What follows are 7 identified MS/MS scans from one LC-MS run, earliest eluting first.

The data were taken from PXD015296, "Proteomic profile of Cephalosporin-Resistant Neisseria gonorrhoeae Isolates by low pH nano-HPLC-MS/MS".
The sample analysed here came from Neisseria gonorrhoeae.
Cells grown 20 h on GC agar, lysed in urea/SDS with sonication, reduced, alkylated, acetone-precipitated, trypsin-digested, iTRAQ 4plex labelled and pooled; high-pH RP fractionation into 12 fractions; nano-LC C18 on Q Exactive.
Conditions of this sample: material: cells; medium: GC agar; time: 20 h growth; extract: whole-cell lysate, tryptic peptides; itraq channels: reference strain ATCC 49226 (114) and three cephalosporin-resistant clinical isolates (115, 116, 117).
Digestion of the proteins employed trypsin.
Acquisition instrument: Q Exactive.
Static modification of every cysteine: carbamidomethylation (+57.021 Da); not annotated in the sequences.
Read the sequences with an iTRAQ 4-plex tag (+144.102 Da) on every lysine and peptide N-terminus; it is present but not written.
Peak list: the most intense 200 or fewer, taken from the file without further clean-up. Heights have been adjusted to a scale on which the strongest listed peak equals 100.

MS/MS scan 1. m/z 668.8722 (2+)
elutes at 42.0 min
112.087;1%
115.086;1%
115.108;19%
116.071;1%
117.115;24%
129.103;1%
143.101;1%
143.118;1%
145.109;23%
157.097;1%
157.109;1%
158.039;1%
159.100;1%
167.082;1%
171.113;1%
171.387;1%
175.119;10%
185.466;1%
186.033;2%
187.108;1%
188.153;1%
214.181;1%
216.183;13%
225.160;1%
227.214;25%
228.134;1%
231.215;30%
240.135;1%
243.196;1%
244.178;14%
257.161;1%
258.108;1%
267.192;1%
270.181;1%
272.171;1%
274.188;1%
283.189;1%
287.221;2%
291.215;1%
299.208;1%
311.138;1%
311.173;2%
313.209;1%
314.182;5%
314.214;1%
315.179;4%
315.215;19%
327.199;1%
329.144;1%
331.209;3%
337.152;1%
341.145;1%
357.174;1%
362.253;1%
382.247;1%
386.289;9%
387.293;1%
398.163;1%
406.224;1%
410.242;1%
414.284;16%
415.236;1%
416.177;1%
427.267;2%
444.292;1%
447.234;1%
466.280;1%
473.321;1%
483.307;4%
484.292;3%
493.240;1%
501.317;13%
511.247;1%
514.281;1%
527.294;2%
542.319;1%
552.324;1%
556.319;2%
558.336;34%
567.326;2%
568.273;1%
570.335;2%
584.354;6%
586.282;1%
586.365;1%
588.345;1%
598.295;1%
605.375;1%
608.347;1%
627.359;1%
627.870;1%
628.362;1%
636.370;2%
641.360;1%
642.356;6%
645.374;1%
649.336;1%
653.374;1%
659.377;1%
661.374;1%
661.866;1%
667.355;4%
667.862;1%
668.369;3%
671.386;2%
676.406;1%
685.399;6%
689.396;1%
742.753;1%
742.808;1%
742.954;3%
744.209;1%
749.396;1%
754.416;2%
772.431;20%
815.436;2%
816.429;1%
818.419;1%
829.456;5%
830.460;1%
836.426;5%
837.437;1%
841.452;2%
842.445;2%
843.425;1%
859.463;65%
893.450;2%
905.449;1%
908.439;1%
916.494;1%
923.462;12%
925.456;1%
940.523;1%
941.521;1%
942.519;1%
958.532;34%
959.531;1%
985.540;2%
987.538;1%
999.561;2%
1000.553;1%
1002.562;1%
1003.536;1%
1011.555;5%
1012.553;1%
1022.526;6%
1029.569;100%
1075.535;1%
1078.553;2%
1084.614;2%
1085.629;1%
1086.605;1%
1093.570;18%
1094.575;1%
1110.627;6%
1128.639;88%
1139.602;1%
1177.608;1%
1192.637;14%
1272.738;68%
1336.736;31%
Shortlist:
1. VAVSSTM[+15.9949]GLGVR 99%
Intensity explained: 58%; Source protein: Large ribosomal subunit protein uL1 (rplA, Q5F5R2); Residues: 212-223; Measured neutral mass: 1335.730 Da
Explained peaks: 175.119: y1; 274.188: y2; 331.209: y3; 444.292: y4; 749.396: y7; 923.462: y9; 1022.526: y10; 1093.570: y11; 244.178: b1; 315.215: b2; 414.284: b3; 501.317: b4; 588.345: b5; 689.396: b6; 836.426: b7; 893.450: b8; 157.109: y1-18; 257.161: y2-17; 314.182: y3-17; 427.267: y4-17; 484.292: y5-17; 584.354: y6-64; 685.399: y7-64; 772.431: y8-64; 859.463: y9-64; 905.449: y9-18; 958.532: y10-64; 1029.569: y11-64; 483.307: b4-18; 570.335: b5-18; 671.386: b6-18; 818.419: b7-18; 829.456: b8-64; 999.561: b10-64; 216.183: a1; 287.221: a2; 386.289: a3; 473.321: a4; 1336.736: precursor; 228.134: int(GLG); 270.181: int(LGV); 112.087: Imm-R-17; 145.109: whole tag; 115.108: reporter; 117.115: reporter; 387.293: a3+i; 830.460: b8-64+i; 837.437: b7+i; 959.531: y10-64+i; 1094.575: y11+i

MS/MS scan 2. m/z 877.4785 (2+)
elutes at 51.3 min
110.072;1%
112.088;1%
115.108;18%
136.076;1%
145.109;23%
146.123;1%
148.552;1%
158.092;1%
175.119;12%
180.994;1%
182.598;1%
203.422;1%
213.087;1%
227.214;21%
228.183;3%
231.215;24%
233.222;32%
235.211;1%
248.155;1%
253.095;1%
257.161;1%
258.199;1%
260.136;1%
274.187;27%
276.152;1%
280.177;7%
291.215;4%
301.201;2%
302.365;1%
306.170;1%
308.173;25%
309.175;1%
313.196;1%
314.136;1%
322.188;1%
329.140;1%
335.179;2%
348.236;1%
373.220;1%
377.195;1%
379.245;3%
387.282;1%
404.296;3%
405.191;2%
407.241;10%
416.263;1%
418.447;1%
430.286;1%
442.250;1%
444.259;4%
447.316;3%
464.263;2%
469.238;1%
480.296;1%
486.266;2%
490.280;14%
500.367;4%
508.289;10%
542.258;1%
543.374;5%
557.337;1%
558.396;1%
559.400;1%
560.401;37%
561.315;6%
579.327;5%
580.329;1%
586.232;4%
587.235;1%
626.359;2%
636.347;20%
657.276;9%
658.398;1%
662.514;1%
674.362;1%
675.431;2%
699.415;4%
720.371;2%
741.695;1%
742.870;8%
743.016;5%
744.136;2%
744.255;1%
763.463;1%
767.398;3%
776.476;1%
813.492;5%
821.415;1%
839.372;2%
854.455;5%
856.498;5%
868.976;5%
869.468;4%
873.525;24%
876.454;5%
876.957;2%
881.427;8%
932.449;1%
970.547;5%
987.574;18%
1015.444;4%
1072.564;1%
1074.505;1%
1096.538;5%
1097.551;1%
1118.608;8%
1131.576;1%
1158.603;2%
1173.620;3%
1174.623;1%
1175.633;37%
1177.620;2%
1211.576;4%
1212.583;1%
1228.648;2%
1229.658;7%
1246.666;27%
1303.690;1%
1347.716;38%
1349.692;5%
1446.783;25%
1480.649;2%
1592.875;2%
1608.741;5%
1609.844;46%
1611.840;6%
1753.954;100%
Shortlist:
1. YVTAGMNPTDLKR 99%
Intensity explained: 61%; Source protein: Chaperonin GroEL (groEL, Q5F541); Residues: 106-118; Measured neutral mass: 1752.942 Da
Explained peaks: 175.119: y1; 447.316: y2; 560.401: y3; 675.431: y4; 776.476: y5; 873.525: y6; 987.574: y7; 1118.608: y8; 1175.633: y9; 1246.666: y10; 1347.716: y11; 674.362: y11^2; 1446.783: y12; 308.173: b1; 407.241: b2; 508.289: b3; 579.327: b4; 636.347: b5; 881.427: b7; 158.092: y1-17; 430.286: y2-17; 543.374: y3-17; 658.398: y4-17; 856.498: y6-17; 970.547: y7-17; 1158.603: y9-17; 490.280: b3-18; 561.315: b4-18; 280.177: a1; 379.245: a2; 480.296: a3; 1753.954: precursor; 314.136: int(PTD); 699.415: int(PTDLK); 112.088: Imm-R-17; 136.076: Imm-Y; 145.109: whole tag; 115.108: reporter; 309.175: b1+i; 580.329: b4+i

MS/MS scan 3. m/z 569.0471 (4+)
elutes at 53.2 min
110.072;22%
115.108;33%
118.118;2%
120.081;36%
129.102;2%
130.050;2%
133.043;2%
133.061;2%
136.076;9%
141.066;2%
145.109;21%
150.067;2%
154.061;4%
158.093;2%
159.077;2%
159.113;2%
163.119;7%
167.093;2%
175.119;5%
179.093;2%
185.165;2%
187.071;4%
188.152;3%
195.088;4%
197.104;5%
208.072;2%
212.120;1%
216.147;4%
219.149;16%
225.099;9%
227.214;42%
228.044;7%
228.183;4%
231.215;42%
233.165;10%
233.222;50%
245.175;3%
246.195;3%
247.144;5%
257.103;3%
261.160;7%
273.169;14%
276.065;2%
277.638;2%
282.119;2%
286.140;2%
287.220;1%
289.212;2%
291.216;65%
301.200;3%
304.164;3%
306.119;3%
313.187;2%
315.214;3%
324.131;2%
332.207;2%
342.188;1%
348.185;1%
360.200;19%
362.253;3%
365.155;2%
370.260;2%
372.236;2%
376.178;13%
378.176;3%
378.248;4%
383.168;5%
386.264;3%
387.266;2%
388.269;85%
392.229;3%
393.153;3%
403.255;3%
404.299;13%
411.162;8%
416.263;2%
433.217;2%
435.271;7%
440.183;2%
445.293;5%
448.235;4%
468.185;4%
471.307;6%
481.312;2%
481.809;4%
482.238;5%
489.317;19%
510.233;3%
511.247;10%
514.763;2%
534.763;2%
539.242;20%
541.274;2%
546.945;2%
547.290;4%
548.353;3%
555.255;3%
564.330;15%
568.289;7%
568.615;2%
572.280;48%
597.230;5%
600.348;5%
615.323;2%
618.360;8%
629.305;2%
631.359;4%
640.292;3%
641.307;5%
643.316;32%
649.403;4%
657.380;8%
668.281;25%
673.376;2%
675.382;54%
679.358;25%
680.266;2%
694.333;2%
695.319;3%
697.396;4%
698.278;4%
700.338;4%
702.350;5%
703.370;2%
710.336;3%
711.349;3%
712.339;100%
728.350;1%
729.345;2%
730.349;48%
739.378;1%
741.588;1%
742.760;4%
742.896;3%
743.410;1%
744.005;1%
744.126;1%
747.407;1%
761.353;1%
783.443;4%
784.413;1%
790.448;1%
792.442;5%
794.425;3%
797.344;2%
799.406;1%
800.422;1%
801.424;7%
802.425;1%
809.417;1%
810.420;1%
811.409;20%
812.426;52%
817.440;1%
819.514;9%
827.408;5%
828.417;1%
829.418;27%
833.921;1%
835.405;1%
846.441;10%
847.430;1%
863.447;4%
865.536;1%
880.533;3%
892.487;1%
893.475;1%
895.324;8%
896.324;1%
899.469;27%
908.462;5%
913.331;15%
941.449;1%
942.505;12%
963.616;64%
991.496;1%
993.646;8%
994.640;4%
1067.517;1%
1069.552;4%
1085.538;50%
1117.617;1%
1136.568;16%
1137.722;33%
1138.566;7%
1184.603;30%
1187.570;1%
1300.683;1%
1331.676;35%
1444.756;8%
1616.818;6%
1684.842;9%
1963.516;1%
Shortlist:
1. QSPDASVIFVGESHGETPK 99%
Intensity explained: 54%; Measured neutral mass: 2272.159 Da
Explained peaks: 291.216: y1; 388.269: y2; 489.317: y3; 618.360: y4; 675.382: y5; 899.469: y7; 514.763: y8^2; 1085.538: y9; 1184.603: y10; 1331.676: y11; 1444.756: y12; 273.169: b1; 360.200: b2; 572.280: b4; 643.316: b5; 730.349: b6; 829.418: b7; 942.505: b8; 370.260: y2-18; 471.307: y3-18; 600.348: y4-18; 794.425: y6-18; 1067.517: y9-18; 534.763: y9-17^2; 342.188: b2-18; 555.255: b4-17; 712.339: b6-18; 811.409: b7-18; 245.175: a1; 332.207: a2; 615.323: a5; 702.350: a6; 801.424: a7; 141.066: int(AS-18); 159.077: int(AS); 167.093: int(HG-28); 187.071: int(DA); 195.088: int(HG); 197.104: int(SH-28); 219.149: int(FV-28); 225.099: int(SH); 233.165: int(IF-28); 247.144: int(FV); 261.160: int(IF); 282.119: int(SHG); 286.140: int(VGE); 304.164: int(FVG); 306.119: int(HGE-18); 324.131: int(HGE); 411.162: int(GESH); 110.072: Imm-H; 120.081: Imm-F; 145.109: whole tag; 115.108: reporter; 802.425: a7+i

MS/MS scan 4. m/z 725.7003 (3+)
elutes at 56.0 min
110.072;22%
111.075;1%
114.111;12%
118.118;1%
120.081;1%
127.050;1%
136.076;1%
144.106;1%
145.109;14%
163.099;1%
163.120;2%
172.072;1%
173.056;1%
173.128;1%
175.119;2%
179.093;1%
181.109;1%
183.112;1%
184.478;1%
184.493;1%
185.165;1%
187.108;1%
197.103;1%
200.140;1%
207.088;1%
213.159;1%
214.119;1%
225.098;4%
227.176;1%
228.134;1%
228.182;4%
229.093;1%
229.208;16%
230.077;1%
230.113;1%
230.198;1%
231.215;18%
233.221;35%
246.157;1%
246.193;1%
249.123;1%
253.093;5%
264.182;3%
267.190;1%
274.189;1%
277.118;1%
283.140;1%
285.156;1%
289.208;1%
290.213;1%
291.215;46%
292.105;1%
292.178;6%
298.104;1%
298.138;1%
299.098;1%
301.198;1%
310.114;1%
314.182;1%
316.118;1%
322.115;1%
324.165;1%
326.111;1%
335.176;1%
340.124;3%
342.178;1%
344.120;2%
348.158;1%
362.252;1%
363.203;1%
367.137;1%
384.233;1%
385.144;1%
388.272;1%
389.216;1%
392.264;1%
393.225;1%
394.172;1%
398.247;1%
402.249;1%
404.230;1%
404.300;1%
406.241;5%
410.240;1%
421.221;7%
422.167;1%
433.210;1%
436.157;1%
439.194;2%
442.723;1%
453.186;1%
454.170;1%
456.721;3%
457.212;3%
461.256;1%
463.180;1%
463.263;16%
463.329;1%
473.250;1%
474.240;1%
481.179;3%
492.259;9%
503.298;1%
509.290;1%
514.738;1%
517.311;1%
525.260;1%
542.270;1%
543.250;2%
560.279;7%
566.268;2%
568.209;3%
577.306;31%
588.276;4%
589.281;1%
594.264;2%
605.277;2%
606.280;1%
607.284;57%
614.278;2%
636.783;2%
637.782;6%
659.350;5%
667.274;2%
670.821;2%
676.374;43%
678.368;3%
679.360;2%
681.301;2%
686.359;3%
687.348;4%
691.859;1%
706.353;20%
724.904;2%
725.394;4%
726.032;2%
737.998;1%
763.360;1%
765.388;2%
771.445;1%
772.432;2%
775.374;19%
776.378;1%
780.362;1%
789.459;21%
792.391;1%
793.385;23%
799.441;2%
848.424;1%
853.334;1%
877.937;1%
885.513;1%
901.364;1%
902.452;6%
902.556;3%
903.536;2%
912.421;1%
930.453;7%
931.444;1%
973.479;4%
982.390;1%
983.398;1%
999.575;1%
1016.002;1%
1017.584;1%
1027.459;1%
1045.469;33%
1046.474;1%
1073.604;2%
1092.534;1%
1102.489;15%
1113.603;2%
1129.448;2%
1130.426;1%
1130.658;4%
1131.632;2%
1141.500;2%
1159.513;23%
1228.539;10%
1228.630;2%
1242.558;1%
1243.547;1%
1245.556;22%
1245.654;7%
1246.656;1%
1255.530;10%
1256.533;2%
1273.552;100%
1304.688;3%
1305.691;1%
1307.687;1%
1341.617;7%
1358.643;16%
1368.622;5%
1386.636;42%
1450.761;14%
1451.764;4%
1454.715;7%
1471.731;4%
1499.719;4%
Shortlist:
1. FEADVSHDGGNLIVNGDK 99%
Intensity explained: 72%; Measured neutral mass: 2174.079 Da
Explained peaks: 291.215: y1; 406.241: y2; 463.263: y3; 577.306: y4; 676.374: y5; 789.459: y6; 1073.604: y9; 1245.654: y11; 691.859: y12^2; 877.937: y16^2; 292.178: b1; 421.221: b2; 492.259: b3; 607.284: b4; 706.353: b5; 793.385: b6; 1045.469: b8; 1102.489: b9; 1159.513: b10; 1273.552: b11; 1386.636: b12; 1499.719: b13; 274.189: y1-17; 389.216: y2-17; 560.279: y4-17; 659.350: y5-17; 771.445: y6-18; 772.432: y6-17; 885.513: y7-17; 1113.603: y10-17; 1228.630: y11-17; 775.374: b6-18; 456.721: b7-18^2; 1027.459: b8-18; 1141.500: b10-18; 1368.622: b12-18; 264.182: a1; 393.225: a2; 765.388: a6; 1245.556: a11; 1358.643: a12; 1471.731: a13; 172.072: int(GN); 173.056: int(DG); 185.165: int(IV-28); 187.108: int(VS); 197.103: int(SH-28); 200.140: int(NL-28); 207.088: int(SH-18); 213.159: int(IV); 214.119: int(VN); 225.098: int(SH); 227.176: int(LI); 228.134: int(NL); 229.093: int(GGN); 230.077: int(DGG); 253.093: int(HD); 285.156: int(GNL); 310.114: int(HDG); 322.115: int(SHD-18); 324.165: int(VSH); 340.124: int(SHD); 342.178: int(GGNL); 344.120: int(DGGN); 367.137: int(HDGG); 439.194: int(DVSH); 110.072: Imm-H; 120.081: Imm-F; 145.109: whole tag; 114.111: reporter; 111.075: Imm-H+i; 776.378: b6-18+i; 1046.474: b8+i; 1246.656: y11+i

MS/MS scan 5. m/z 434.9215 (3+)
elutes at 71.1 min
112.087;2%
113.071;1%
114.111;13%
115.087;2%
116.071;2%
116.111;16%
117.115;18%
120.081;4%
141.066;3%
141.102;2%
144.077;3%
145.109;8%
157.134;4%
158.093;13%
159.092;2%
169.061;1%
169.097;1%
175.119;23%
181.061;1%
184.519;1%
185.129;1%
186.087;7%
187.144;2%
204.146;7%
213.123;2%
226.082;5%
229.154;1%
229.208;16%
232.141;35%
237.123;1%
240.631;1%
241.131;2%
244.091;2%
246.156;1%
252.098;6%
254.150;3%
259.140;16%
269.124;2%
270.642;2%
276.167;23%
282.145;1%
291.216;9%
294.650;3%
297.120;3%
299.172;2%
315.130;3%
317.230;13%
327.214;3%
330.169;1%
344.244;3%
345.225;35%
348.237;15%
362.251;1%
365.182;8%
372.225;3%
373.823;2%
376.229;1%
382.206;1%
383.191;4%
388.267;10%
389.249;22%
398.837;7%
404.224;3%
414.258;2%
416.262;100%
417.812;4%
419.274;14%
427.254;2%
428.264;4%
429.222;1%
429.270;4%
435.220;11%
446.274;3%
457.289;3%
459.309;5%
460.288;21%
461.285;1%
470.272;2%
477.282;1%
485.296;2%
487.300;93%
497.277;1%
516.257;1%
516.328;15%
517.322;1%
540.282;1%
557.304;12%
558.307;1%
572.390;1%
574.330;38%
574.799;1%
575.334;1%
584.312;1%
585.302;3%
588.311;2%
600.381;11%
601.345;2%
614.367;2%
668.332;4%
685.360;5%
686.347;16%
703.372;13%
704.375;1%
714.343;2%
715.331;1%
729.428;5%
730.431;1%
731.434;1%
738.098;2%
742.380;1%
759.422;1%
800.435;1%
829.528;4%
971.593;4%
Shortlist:
1. SIAALENAITR 99%
Intensity explained: 73%; Measured neutral mass: 1301.743 Da
Explained peaks: 175.119: y1; 276.167: y2; 389.249: y3; 460.288: y4; 574.330: y5; 703.372: y6; 232.141: b1; 345.225: b2; 416.262: b3; 487.300: b4; 600.381: b5; 729.428: b6; 158.093: y1-17; 259.140: y2-17; 372.225: y3-17; 557.304: y5-17; 685.360: y6-18; 686.347: y6-17; 327.214: b2-18; 204.146: a1; 317.230: a2; 388.267: a3; 572.390: a5; 157.134: int(IA-28); 185.129: int(IA); 186.087: int(NA); 226.082: int(EN-18); 244.091: int(EN); 297.120: int(ENA-18); 299.172: int(NAI); 315.130: int(ENA); 112.087: Imm-R-17; 145.109: whole tag; 114.111: reporter; 116.111: reporter; 117.115: reporter; 558.307: y5-17+i; 575.334: y5+i; 704.375: y6+i; 730.431: b6+i; 731.434: b6+2i

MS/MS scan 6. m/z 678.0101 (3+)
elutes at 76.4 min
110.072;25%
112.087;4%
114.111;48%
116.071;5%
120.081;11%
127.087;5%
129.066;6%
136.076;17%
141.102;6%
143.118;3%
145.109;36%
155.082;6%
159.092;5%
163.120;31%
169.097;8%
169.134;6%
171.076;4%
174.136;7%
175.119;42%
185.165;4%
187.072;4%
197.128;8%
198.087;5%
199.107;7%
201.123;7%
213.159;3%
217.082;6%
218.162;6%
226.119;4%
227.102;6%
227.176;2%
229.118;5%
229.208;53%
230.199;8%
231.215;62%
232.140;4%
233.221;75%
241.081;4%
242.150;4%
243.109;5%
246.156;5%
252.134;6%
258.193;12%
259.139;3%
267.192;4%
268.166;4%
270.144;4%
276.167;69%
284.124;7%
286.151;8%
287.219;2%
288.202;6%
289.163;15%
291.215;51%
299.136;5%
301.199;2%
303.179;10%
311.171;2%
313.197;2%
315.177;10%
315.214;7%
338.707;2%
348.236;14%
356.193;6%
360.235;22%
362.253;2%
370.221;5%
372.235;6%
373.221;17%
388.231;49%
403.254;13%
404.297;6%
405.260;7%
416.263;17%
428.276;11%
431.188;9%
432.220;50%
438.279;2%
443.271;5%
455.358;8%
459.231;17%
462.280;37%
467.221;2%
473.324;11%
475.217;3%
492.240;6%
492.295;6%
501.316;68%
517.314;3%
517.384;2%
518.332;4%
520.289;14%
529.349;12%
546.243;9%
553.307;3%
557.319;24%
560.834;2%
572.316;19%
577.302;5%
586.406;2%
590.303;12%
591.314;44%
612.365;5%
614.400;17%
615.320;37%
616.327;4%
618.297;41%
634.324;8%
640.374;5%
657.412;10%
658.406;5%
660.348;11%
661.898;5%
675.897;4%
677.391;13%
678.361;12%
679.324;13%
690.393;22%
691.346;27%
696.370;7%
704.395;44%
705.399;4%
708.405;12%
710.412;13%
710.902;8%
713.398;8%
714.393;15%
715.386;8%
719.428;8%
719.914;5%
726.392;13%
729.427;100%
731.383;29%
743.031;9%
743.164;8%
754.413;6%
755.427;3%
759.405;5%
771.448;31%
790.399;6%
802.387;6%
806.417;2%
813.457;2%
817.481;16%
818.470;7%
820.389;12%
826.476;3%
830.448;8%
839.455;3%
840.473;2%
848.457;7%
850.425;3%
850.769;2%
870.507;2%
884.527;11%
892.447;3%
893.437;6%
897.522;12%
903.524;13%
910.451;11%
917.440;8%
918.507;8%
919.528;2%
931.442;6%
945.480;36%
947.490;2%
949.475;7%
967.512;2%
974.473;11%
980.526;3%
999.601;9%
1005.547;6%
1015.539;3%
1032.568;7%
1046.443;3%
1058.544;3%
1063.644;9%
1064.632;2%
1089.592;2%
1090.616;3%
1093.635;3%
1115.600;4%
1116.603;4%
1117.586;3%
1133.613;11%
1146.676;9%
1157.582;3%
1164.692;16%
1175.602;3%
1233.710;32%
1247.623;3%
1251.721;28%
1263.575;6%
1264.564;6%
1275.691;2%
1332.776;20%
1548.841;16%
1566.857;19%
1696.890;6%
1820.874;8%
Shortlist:
1. TADWIVDLGPEGGDGGGK 99%
Intensity explained: 23%; Source protein: UvrABC system protein A (uvrA, Q50968); Residues: 905-922; Measured neutral mass: 2031.008 Da
Explained peaks: 291.215: y1; 348.236: y2; 405.260: y3; 462.280: y4; 577.302: y5; 634.324: y6; 691.346: y7; 820.389: y8; 917.440: y9; 459.231: y9^2; 974.473: y10; 246.156: b1; 432.220: b3; 618.297: b4; 731.383: b5; 830.448: b6; 945.480: b7; 1058.544: b8; 1115.600: b9; 388.231: y3-17; 802.387: y8-18; 218.162: a1; 590.303: a4; 268.166: int(LGP); 284.124: int(GPE); 159.092: Imm-W; 145.109: whole tag; 114.111: reporter; 1116.603: b9+i
Likely co-fragmented peptide: GSVLIDPATNTLIVTDTR (3+, m/z 677.38): 175.119: y1; 276.167: y2; 289.163: b2; 492.240: y4; 501.316: b4; 614.400: b5; 704.395: y6; 729.427: b6; 817.481: y7; 826.476: b7; 1032.568: y9; 1133.613: y10

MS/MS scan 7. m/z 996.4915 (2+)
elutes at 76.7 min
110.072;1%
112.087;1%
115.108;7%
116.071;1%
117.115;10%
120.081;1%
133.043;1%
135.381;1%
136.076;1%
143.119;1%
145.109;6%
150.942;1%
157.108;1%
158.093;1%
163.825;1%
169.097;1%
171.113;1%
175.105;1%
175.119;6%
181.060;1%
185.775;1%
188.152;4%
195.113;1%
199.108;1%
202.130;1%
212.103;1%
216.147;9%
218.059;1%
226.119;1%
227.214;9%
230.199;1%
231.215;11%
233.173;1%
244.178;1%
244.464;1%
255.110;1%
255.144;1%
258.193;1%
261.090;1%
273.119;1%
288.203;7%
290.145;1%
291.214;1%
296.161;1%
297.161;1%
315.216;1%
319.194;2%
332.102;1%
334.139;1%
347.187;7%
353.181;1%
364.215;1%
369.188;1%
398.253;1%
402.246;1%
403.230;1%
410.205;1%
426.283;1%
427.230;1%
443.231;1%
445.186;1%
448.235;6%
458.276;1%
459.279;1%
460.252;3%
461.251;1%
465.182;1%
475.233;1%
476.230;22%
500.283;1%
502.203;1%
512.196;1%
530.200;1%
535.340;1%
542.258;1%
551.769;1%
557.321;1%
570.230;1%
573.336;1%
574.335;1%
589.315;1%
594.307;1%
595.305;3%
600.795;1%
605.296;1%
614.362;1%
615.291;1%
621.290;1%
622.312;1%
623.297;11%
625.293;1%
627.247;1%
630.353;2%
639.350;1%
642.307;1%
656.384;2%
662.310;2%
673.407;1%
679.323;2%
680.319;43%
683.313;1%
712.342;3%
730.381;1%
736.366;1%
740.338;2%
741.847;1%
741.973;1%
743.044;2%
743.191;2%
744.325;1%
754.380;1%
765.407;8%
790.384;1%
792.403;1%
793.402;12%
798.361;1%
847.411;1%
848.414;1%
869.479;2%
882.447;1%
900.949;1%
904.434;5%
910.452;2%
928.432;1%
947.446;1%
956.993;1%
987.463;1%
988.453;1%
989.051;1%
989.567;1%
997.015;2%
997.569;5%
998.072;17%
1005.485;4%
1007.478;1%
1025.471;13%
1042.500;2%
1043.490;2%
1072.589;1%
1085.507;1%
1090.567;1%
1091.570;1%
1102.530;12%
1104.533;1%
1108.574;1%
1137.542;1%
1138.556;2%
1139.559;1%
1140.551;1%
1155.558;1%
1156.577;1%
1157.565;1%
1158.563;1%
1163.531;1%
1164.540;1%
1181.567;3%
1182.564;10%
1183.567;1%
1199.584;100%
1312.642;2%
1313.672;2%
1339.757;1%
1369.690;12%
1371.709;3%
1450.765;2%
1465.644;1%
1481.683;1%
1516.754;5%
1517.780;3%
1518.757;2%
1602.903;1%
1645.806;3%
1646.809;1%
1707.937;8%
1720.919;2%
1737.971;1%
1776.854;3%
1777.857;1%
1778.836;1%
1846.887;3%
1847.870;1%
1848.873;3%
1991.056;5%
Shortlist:
1. AMEFGLPPTGGCGIGIDR 98%
Intensity explained: 67%; Source protein: Lysine--tRNA ligase (lysS, Q5F6U2); Residues: 463-480; Measured neutral mass: 1990.968 Da
Explained peaks: 175.119: y1; 290.145: y2; 403.230: y3; 460.252: y4; 573.336: y5; 630.353: y6; 790.384: y7; 847.411: y8; 904.434: y9; 1005.485: y10; 1102.530: y11; 551.769: y11^2; 1199.584: y12; 1369.690: y14; 1516.754: y15; 1645.806: y16; 1776.854: y17; 216.147: b1; 347.187: b2; 476.230: b3; 623.297: b4; 680.319: b5; 793.402: b6; 157.108: y1-18; 158.093: y1-17; 273.119: y2-17; 987.463: y10-18; 988.453: y10-17; 1085.507: y11-17; 1181.567: y12-18; 1182.564: y12-17; 662.310: b5-18; 188.152: a1; 319.194: a2; 448.235: a3; 595.305: a4; 765.407: a6; 143.119: int(GL-28); 171.113: int(GL); 195.113: int(PP); 199.108: int(PT); 218.059: int(GC); 261.090: int(ME); 296.161: int(PPT); 332.102: int(GGCG); 334.139: int(EFG); 353.181: int(PPTG); 410.205: int(PPTGG); 465.182: int(MEFG); 530.200: int(PTGGCG); 570.230: int(PPTGGC); 112.087: Imm-R-17; 120.081: Imm-F; 133.043: Imm-C(cam); 145.109: whole tag; 115.108: reporter; 117.115: reporter; 848.414: y8+i; 1183.567: y12-17+i; 1646.809: y16+i; 1777.857: y17+i